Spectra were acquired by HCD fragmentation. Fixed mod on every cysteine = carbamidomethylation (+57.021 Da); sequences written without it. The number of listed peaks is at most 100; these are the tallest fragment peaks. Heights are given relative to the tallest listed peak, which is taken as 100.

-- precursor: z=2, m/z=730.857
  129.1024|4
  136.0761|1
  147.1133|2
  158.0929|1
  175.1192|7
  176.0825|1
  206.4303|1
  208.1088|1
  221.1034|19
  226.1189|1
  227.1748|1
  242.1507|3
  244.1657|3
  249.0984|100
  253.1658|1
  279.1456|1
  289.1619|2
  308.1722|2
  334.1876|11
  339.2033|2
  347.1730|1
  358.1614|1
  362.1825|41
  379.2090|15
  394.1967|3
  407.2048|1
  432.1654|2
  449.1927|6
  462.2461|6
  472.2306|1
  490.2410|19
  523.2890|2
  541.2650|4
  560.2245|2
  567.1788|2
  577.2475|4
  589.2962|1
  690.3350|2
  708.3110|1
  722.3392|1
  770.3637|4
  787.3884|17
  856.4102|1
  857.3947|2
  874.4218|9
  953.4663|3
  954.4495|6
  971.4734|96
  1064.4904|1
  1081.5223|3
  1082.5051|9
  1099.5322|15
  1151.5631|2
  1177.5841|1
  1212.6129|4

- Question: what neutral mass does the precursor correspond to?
  Applying (m/z − 1.00728) × 2 yields 1459.699 Da.

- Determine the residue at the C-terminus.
  Arginine, R.

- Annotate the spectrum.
  158.0929 = y1-NH3, 175.1192 = y1, 221.1034 = a2, 226.1189 = internal-QP, 242.1507 = internal-IQ, 249.0984 = b2, 289.1619 = y2, 334.1876 = a3, 339.2033 = internal-IQP, 362.1825 = b3, 379.2090 = internal-HIQ, 394.1967 = y6++, 432.1654 = y3-NH3, 449.1927 = y3, 462.2461 = a4, 472.2306 = b4-H2O, 490.2410 = b4, 523.2890 = internal-PSPLQ, 541.2650 = y9-H2O++, 560.2245 = y4-NH3, 577.2475 = y4, 690.3350 = y5, 722.3392 = prec-NH3++, 770.3637 = y6-NH3, 787.3884 = y6, 856.4102 = y7-H2O, 857.3947 = y7-NH3, 874.4218 = y7, 953.4663 = y8-H2O, 954.4495 = y8-NH3, 971.4734 = y8, 1081.5223 = y9-H2O, 1082.5051 = y9-NH3, 1099.5322 = y9, 1212.6129 = y10

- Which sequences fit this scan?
  [-17.0265]-QHIQPSPLQCNR
Confidence in the match: 0.99

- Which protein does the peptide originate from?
  Ribonuclease K6 (RNASE6, Q93091), residues 37 to 48.

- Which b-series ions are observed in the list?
  b2, b3 and b4.

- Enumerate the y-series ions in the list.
  y1, y2, y3, y4, y5, y6, y7, y8, y9 and y10.

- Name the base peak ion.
  mz=249.0984; ion=b2; description=the first 2 residues (QH), charge 1+